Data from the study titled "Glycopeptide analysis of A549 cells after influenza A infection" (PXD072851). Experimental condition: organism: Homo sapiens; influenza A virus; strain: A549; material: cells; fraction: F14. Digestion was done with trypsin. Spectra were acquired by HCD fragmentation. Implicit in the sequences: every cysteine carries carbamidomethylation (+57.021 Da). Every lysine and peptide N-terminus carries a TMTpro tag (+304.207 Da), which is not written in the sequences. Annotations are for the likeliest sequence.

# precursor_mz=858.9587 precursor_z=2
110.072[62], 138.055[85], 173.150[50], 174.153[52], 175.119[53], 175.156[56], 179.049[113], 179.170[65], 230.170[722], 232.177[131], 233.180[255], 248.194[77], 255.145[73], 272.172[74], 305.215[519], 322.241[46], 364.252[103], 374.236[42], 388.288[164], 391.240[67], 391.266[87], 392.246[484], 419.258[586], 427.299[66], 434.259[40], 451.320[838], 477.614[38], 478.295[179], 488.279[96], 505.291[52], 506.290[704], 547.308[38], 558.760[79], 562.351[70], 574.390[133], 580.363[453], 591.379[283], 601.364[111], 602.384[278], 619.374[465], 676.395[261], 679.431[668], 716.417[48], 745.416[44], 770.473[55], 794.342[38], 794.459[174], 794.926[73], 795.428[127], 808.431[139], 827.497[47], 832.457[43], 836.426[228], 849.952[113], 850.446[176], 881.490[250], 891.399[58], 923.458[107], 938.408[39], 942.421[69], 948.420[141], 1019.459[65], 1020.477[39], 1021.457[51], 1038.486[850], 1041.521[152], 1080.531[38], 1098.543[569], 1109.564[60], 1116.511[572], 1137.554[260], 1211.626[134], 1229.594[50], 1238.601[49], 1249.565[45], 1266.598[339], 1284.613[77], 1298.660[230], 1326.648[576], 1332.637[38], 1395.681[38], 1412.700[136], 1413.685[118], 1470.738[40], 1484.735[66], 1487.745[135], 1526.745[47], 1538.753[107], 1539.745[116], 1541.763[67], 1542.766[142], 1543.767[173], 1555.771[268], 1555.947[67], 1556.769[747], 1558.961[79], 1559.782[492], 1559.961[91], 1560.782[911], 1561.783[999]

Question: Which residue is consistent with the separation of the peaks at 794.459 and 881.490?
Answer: The residue mass of serine (S) is 87.032, which matches the gap of 87.031.

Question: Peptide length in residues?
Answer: Residues: 10.

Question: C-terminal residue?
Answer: Residue: lysine (K).

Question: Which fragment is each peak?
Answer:
m/z 305.22: cleaved tag
m/z 391.27: a1
m/z 419.26: b1
m/z 451.32: y1
m/z 478.30: a2
m/z 488.28: b2-H2O
m/z 506.29: b2
m/z 562.35: y2-H2O
m/z 580.36: y2
m/z 591.38: a3
m/z 601.36: b3-H2O
m/z 619.37: b3
m/z 676.40: b4
m/z 679.43: y3
m/z 794.46: y4
m/z 808.43: a5
m/z 836.43: b5
m/z 849.95: p-H2O++
m/z 850.45: p-NH3++
m/z 881.49: y5
m/z 923.46: b6
m/z 1020.48: b7-H2O
m/z 1021.46: b7-NH3
m/z 1038.49: b7
m/z 1041.52: y6
m/z 1080.53: y7-H2O
m/z 1098.54: y7
m/z 1109.56: a8
m/z 1137.55: b8
m/z 1211.63: y8
m/z 1238.60: a9
m/z 1249.57: b9-NH3
m/z 1266.60: b9
m/z 1298.66: y9

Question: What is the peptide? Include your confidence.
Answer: NSIGCSDVEK (0.99)
Likely also present: SPLPAGPSSCTSPR [z=2] - y1 175.12, y2 272.17, b3 602.38, b5 770.47, y7 794.34, b6 827.50, y8 891.40, y9 948.42, y10 1019.46, y11 1116.51, y12 1229.59, y13 1326.65, b13 1543.77